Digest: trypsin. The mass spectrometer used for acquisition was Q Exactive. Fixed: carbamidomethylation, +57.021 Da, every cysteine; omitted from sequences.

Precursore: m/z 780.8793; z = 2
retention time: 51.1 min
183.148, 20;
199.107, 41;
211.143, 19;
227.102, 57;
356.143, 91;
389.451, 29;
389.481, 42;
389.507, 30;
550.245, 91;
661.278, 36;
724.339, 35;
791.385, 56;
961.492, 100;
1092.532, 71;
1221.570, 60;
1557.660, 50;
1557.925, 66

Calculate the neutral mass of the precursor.
The m/z less the proton mass (1.00728), all multiplied by 2, is 1559.744 Da.

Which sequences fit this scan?
LPEEMGLLQGSSGDK (0.99)

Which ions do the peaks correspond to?
183.15 [a2]; 199.11 [PE-CO internal]; 211.14 [b2]; 227.10 [PE internal]; 356.14 [PEE internal]; 550.25 [y6]; 661.28 [y7-NH3]; 724.34 [y14++]; 791.39 [y8]; 961.49 [y10]; 1092.53 [y11]; 1221.57 [y12]

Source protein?
Melanoma cell adhesion molecule (MCAM, O19129), residues 57 to 71.

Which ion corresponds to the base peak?
m/z 961.492: y10, the last 10 residues (GLLQGSSGDK), charge 1+.

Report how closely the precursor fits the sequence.
That is an error of -3.9 ppm, since the calculated m/z is 780.8823.

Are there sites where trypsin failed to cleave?
Zero.